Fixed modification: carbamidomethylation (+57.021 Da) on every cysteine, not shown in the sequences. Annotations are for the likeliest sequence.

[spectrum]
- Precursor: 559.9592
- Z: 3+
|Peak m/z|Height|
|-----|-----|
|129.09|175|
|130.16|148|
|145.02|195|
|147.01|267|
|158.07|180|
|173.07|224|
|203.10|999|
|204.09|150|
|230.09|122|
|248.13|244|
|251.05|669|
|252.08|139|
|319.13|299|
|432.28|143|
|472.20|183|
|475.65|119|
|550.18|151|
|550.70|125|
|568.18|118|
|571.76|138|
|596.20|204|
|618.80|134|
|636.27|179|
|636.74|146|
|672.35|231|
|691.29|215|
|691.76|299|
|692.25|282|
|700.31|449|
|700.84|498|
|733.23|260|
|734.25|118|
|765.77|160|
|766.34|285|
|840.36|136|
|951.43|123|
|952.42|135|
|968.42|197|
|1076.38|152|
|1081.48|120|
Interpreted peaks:
- 251.05: a2
- 700.84: y12 2+
- 319.13: y3
- 766.34: b6 or b13 2+
- 147.01: y1
- 248.13: y2
- 636.27: y11 2+
- 129.09: y1-H2O
- 765.77: y13 2+
- 432.28: y4
- 571.76: y10 2+
- 550.70: b9-H2O 2+
- 230.09: y2-H2O
Rank 1: FMQETERPVQIATK
Confidence in the match: 0.99
Formula: C73H120N20O23S | Theoretical neutral mass: 1676.8556 Da | Mass error: +0.1 ppm | Share of listed intensity explained: 36% | Source protein: Aldo/keto reductase (Tery_0458, Q119A8) | Location: 73-86 | Species: Trichodesmium erythraeum | Residues whose order the peaks leave open: T5-Q10

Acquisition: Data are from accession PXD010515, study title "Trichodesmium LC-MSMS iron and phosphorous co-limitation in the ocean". The sample was sourced from Trichodesmium erythraeum IMS101. Recorded for this sample: strain: IMS101. Proteolysis was carried out with trypsin. The mass spectrometer used for acquisition was Orbitrap Fusion. Fragment m/z values are accurate only to about 0.5.